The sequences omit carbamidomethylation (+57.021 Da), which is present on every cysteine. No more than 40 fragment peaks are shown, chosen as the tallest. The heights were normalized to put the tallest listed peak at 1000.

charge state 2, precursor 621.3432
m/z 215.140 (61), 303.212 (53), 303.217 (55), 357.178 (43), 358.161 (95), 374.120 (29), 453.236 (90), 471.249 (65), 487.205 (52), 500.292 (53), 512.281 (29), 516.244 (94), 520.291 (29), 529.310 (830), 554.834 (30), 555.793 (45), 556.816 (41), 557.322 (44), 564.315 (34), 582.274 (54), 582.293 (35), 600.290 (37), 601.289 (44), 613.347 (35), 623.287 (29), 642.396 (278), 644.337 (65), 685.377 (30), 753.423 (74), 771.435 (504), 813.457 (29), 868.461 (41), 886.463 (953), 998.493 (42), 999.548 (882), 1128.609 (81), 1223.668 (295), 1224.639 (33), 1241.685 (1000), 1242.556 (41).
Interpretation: EIIDQ[Deamidated]IPEKR, 99%
Modified residues: deamidation on Q5; Chemical formula: C54H92N14O19; Calculated mass: 1240.6663 Da; Error: +4.4 ppm; Precursor neutral mass: 1240.672 Da; Order not fixed by the main ion series: P7-E8, K9-R10
Ions assigned: 215.140 [a2+], 303.212 [y2+], 358.161 [IDQ[Deamidated] internal], 453.236 [b4-H2O+], 471.249 [b4+], 512.281 [y4-NH3+], 529.310 [y4+], 556.816 [y9++], 557.322 [y9++ M+1], 582.274 [b5-H2O+], 600.290 [b5+], 642.396 [y5+], 753.423 [y6-H2O+], 771.435 [y6+], 868.461 [y7-H2O+], 886.463 [y7+], 999.548 [y8+]

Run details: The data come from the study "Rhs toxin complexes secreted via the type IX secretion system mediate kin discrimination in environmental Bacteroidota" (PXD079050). The sample material stems from Chryseobacterium nematophagum. Conditions of this sample: material: culture supernatant (secreted proteins); time: overnight culture; extract: TCA precipitation. Digestion of the proteins employed trypsin. MS/MS acquired on timsTOF HT.